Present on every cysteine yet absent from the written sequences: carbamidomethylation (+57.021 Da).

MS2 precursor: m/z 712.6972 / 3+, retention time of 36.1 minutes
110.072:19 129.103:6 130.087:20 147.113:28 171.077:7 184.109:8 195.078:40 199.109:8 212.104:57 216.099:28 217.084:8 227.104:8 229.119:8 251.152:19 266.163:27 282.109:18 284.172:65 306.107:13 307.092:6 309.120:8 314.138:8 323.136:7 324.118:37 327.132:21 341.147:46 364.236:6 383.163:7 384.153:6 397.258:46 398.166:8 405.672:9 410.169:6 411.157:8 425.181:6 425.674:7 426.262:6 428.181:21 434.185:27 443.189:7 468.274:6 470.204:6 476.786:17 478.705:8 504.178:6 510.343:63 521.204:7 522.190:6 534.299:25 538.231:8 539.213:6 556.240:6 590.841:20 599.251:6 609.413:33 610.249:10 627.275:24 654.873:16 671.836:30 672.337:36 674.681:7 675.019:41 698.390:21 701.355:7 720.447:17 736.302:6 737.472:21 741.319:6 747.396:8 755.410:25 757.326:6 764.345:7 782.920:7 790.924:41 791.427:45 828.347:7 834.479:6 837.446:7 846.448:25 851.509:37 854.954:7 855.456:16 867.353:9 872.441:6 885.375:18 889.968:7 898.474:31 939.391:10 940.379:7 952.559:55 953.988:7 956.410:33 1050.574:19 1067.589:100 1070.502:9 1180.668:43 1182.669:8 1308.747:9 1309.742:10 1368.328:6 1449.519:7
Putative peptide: PNESQANSGALDTNQVLLHK
Confidence: about even, 40%
Other candidates: NPESQANSGALDTNQVLLHK - less likely, 35%
Precursor neutral mass: 2135.070 Da
Marked peaks (first sequence): 110.072 (imm. H); 129.103 (y1-H2O); 130.087 (y1-NH3); 147.113 (y1); 184.109 (a2); 195.078 (b2-NH3); 212.104 (b2); 216.099 (internal-SQ); 217.084 (internal-ES); 229.119 (internal-LD); 251.152 (internal-LH); 266.163 (y2-H2O); 284.172 (y2); 323.136 (b3-H2O); 324.118 (b3-NH3); 341.147 (b3); 364.236 (internal-LLH); 397.258 (y3); 410.169 (b4-H2O); 411.157 (b4-NH3); 426.262 (y7 2+); 428.181 (b4); 468.274 (y8-NH3 2+); 476.786 (y8 2+); 510.343 (y4); 534.299 (y9 2+); 538.231 (b5-H2O); 539.213 (b5-NH3); 556.240 (b5); 590.841 (y10 2+); 609.413 (y5); 610.249 (b6-NH3); 627.275 (b6); 654.873 (y12 2+); 698.390 (y13 2+); 720.447 (y6-NH3); 737.472 (y6); 741.319 (b7); 755.410 (y14 2+); 790.924 (y15 2+); 791.427 (y15 2+ isotope); 828.347 (b8); 834.479 (y7-NH3); 846.448 (y16-NH3 2+); 851.509 (y7); 854.954 (y16 2+); 867.353 (b9-H2O); 885.375 (b9); 889.968 (y17-NH3 2+); 898.474 (y17 2+); 939.391 (b10-NH3); 952.559 (y8); 953.988 (y18-H2O 2+); 956.410 (b10); 1050.574 (y9-NH3); 1067.589 (y9); 1180.668 (y10); 1308.747 (y12); 1309.742 (y12 isotope)

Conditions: Source organism: Homo sapiens. Note that fragmentation was by HCD.